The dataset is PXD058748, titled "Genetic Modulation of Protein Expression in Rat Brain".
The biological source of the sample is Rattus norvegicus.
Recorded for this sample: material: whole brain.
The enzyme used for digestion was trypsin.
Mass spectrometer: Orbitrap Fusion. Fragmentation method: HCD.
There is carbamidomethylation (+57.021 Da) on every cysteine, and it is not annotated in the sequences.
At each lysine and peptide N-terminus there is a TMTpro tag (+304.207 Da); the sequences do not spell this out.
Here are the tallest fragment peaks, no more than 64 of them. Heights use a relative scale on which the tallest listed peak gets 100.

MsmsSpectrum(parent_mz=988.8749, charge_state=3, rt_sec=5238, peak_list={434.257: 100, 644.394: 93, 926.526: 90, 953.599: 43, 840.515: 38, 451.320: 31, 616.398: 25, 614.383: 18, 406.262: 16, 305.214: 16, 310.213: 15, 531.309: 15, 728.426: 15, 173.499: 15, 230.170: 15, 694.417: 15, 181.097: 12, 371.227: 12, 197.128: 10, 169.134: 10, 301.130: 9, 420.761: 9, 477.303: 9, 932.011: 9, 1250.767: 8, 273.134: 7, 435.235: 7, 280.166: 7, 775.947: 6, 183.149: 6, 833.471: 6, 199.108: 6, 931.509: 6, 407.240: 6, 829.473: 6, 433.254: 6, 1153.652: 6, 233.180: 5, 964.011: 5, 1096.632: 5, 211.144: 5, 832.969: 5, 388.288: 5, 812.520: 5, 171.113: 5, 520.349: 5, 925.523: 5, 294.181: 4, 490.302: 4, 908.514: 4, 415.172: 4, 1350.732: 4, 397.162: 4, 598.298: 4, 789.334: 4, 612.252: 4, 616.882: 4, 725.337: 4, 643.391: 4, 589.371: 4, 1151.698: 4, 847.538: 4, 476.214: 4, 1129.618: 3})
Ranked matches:
#1 EPIPVLPTVHYNM(+15.99)GGIPTNYK (99%)
PTMs: oxidation on M13
Chemical formula: C124[13C]14H216N28[15N]4O37S
Monoisotopic mass: 2963.6076 Da
Error: -1.6 ppm
Bonds covered: 17 of 20
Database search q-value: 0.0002
Protein match: Succinate dehydrogenase [ubiquinone] flavoprotein subunit, mitochondrial (Sdha, Q920L2)
Protein positions: 390-410
Taxon: Rattus norvegicus
Order not fixed by the main ion series: P4-V5, P7-T8, G15-I16
Peak identities: internal PV-CO = 169.134; internal GI = 171.113; internal PT-H2O = 181.097; internal PI-CO = 183.149; internal PV = 197.128; internal PT = 199.108; internal PI = 211.144; internal HY-CO = 273.134; internal HY = 301.130; tag ion = 305.214; internal IPV = 310.213; a1+ = 406.262; internal HYN = 415.172; b1+ = 434.257; internal PTVH = 435.235; y1+ = 451.320; internal PTNY = 476.214; internal PIPVL = 520.349; b2+ = 531.309; internal PTVHY = 598.298; y2+ = 614.383; a3+ = 616.398; b3+ = 644.394; b10++ = 694.417; y3+ = 728.426; b11++ = 775.947; a5+ = 812.520; y4+ = 829.473; b12++ = 832.969; b12++ 13C = 833.471; b5+ = 840.515; y5-H2O+ = 908.514; y5+ = 926.526; b6+ = 953.599; y7+ = 1096.632; b8+ = 1151.698; y8+ = 1153.652; b9+ = 1250.767; y10-CH4SO+ = 1350.732